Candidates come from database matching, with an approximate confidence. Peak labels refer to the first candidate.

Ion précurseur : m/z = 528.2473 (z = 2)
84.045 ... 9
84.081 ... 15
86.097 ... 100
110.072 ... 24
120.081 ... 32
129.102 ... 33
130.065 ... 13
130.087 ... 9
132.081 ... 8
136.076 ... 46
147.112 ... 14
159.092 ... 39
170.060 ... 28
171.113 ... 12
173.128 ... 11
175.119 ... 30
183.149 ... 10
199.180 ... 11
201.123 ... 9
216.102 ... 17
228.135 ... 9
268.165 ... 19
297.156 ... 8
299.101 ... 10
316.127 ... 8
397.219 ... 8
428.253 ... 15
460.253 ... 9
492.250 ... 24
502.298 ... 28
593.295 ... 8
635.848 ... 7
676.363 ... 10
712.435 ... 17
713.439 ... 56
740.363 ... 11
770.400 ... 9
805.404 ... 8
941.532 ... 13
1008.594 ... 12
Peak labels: y1 = 147.11, y4 = 492.25, y5 = 593.30, y5^2 = 297.16, y6 = 740.36, b2 = 316.13, y1-H2O = 129.10, y1-NH3 = 130.09, y6-CH4SO = 676.36, y7-CH4SO = 805.40, immonium E-H2O = 84.05, immonium K-NH3 = 84.08, immonium F = 120.08, immonium W = 159.09
Ranking:
- WEFTPTM(ox)K [0.99]
Monoisotopic mass: 1054.4794 Da; Error: +0.6 ppm; Explained intensity: 30%; Observed mass: 1054.480 Da; Order not shown by the fragments: W1-E2, P5-M7

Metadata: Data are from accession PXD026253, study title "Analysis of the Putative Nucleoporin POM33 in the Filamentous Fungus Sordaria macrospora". Sample: Sordaria macrospora. Sample conditions: material: mycelium; medium: biomalt maize medium (BMM), liquid; time: 3 days growth; extract: anti-TagRFP-T pulldown, in-gel tryptic digest. Proteolytic enzyme: trypsin. Analysis was carried out on Q Exactive HF. Processing: isotope clusters collapsed and converted to charge 1; other peaks left as measured.